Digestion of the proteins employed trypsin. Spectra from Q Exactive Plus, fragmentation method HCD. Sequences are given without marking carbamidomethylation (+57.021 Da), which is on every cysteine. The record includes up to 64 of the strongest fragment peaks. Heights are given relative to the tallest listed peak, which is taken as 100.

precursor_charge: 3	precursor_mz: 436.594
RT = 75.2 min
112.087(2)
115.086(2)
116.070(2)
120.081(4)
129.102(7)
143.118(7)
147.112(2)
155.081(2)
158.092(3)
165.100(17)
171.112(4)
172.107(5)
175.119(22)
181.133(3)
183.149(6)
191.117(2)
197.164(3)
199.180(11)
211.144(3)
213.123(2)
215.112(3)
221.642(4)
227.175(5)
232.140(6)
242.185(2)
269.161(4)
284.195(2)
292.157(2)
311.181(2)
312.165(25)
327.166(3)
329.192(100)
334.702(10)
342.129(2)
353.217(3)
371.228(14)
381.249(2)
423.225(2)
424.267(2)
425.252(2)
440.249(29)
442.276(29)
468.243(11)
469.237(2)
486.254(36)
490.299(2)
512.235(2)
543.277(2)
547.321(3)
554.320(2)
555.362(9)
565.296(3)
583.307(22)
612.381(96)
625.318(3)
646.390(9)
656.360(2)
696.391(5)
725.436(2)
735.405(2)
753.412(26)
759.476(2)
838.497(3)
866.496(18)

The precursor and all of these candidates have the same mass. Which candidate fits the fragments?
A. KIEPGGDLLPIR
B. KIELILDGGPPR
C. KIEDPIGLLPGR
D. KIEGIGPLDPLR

C; KIEDPIGLLPGR. Matched b and y ions per candidate: 3 for A, 3 for B, 16 for C and 3 for D.

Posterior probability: 99%
Assignments: R-NH3 immonium at 112.087, IG-CO internal at 143.118, PG internal at 155.081, y1-NH3 at 158.092, y3++ at 165.100, IG internal at 171.112, y1 at 175.119, PI-CO internal at 183.149, LL-CO internal at 199.180, PI internal at 211.144, y2-NH3 at 215.112, y4++ at 221.642, LL internal at 227.175, y2 at 232.140, b2 at 242.185, IGL internal at 284.195, b5++ at 292.157, y3-H2O at 311.181, y3-NH3 at 312.165, y3 at 329.192, EDP internal at 342.129, b3-H2O at 353.217, b3 at 371.228, PIGL internal at 381.249, y4-H2O at 424.267, y4-NH3 at 425.252, y4 at 442.276, b4-H2O at 468.243, b4 at 486.254, y5 at 555.362, b5-H2O at 565.296, b5 at 583.307, y6 at 612.381, b6 at 696.391, b7-H2O at 735.405, b7 at 753.412, a8 at 838.497, b8 at 866.496